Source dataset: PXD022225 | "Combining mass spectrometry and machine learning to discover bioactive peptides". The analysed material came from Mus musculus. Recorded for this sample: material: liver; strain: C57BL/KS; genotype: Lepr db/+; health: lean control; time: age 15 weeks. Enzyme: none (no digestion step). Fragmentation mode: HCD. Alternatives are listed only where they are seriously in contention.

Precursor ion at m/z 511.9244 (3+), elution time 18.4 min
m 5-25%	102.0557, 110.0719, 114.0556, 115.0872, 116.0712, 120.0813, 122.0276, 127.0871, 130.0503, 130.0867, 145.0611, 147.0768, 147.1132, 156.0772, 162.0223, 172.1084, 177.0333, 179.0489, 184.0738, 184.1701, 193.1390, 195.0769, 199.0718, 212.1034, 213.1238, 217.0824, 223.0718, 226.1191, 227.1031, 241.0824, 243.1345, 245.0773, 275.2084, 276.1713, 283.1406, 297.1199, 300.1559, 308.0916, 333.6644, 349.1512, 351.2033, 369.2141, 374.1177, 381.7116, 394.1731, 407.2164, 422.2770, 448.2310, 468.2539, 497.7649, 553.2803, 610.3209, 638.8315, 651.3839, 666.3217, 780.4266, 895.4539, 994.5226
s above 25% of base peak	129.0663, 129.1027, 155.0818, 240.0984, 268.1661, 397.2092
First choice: EQGPQVDETQFKK
Chance of being right: 99%
Mods: none; Molecular formula: C66H104N18O24; Cleavages seen: 9 of 12; Source protein: Aldehyde dehydrogenase, mitochondrial (Aldh2, P47738); Position in protein: 359-371; Organism: Mus musculus; Observed mass: 1532.751 Da
Identified fragments: 147.1132 y1; 275.2084 y2; 422.2770 y3; 651.3839 y5; 780.4266 y6; 895.4539 y7; 448.2310 y7^2; 994.5226 y8; 497.7649 y8^2; 610.3209 y10^2; 407.2164 y10^3; 638.8315 y11^2; 129.1027 y1-H2O; 130.0867 y1-NH3; 381.7116 y6-H2O^2; 553.2803 y9-NH3^2; 240.0984 b2-H2O; 241.0824 b2-NH3; 297.1199 b3-H2O; 394.1731 b4-H2O; 102.0557 a1; 283.1406 internal QGP; 120.0813 imm(F)